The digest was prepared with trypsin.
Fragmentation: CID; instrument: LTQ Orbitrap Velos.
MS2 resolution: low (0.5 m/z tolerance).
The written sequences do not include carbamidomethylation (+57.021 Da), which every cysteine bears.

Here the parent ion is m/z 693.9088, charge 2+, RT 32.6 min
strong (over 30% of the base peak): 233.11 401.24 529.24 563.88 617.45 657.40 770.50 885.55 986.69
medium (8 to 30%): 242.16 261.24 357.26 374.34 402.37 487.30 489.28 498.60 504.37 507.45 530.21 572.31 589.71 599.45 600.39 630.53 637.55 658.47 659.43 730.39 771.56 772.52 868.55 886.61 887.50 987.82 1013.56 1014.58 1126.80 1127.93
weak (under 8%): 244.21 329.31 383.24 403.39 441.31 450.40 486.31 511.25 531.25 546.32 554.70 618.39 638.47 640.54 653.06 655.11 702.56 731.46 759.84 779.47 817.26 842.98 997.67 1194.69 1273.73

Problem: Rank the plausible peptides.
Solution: {"IFLQDIKKPER": "99%"}

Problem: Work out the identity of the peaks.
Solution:
ion	m/z
y3	401.24
y4	529.24
y5	657.40
y5²⁺	329.31
y6	770.50
y7	885.55
y8	1013.56
y8²⁺	507.45
y9	1126.80
y9²⁺	563.88
y10	1273.73
y10²⁺	637.55
b2	261.24
b3	374.34
b5	617.45
b6	730.39
b8	986.69
y3-H2O	383.24
y4-H2O	511.25
y5-NH3	640.54
y7-NH3	868.55
b3-NH3	357.26
b10-H2O	1194.69
a2	233.11
y3 iso1	402.37
y4 iso1	530.21
b5 iso1	618.39
y5 iso1	658.47
b6 iso1	731.46
y6 iso1	771.56
y7 iso1	886.61
b8 iso1	987.82
y8 iso1	1014.58
y9 iso1	1127.93

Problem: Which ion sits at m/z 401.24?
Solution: m/z 401.24 is labelled y3, which refers to the last 3 residues (PER), charge 1+.

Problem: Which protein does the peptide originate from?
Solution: Ferritin (A0A8D0ZW07), residues 81 to 91; it is shared, with other genes numbering 4.